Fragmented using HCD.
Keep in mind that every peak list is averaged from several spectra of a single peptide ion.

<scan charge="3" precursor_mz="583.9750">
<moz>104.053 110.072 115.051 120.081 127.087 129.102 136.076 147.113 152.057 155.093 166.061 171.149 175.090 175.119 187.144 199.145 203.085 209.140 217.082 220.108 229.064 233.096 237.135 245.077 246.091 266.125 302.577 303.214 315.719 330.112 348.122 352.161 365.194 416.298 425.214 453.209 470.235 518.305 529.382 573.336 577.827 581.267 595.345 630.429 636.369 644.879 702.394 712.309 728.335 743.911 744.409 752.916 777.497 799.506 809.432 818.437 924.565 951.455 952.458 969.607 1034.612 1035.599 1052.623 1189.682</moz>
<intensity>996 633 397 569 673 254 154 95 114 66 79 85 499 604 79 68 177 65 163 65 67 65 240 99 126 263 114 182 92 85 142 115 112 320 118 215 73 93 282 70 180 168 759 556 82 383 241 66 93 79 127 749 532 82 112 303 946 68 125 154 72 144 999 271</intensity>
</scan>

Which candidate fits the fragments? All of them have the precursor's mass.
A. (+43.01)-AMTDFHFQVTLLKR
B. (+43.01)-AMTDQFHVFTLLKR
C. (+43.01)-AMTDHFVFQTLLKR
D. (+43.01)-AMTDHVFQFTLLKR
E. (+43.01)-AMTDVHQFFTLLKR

(+43.01)-AMTDVHQFFTLLKR (E). Matched b and y ions stand at 12 for A, 13 for B, 12 for C, 14 for D and 17 for E.

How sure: almost certain
Assigned peaks: y8 1052.623 | Imm-M 104.053 | y7 924.565 | y9++ 595.345 | y12++ 752.916 | Imm-H 110.072 | y1 175.119 | Imm-F 120.081 | y5 630.429 | y6 777.497 | b1 115.051 | y10++ 644.879 | y3 416.298 | y13++ 818.437 | y4 529.382 | y9 1189.682 | int HQ 266.125 | y11++ 702.394 | int VH 237.135 | int TDVH 453.209 | y2 303.214 | int TD 217.082 | y8-NH3 1035.599 | int MTD 348.122 | y12-NH3++ 744.409 | b2 246.091 | int DVH 352.161 | int VHQ 365.194 | y13-H2O++ 809.432 | y8-NH3++ 518.305 | y5++ 315.719 | int MTD-H2O 330.112 | y10-NH3++ 636.369 | y12-H2O++ 743.911 | y8-H2O 1034.612 | int VH-CO 209.140 | int MT 233.096